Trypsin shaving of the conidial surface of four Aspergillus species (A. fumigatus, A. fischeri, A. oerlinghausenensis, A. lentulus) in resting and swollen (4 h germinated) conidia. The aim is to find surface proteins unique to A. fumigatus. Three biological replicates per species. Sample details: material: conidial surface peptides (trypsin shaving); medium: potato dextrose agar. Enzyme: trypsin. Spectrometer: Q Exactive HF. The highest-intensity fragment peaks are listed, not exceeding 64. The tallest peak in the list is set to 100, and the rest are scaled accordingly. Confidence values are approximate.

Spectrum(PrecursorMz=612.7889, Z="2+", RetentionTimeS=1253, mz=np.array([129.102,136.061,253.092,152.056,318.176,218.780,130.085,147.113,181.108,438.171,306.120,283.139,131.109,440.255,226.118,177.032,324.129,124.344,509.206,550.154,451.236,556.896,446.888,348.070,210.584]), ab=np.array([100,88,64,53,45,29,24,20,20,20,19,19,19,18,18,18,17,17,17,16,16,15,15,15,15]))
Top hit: HDANAAGNGVGNK
Confidence: 0.99
Mods: none | Molecular formula: C48H77N19O19 | Theoretical neutral mass: 1223.5643 Da | Precursor error: -0.9 ppm | Matched intensity: 46% | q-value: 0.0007 | Observed mass: 1223.563 Da | Order taken from the database: H1-D2, A6-V10, G11-N12
Peak annotations: 129.10 y1-18, 130.09 y1-17, 147.11 y1, 253.09 b2, 306.12 b3-18, 318.18 y3, 324.13 b3, 438.17 b4, 509.21 b5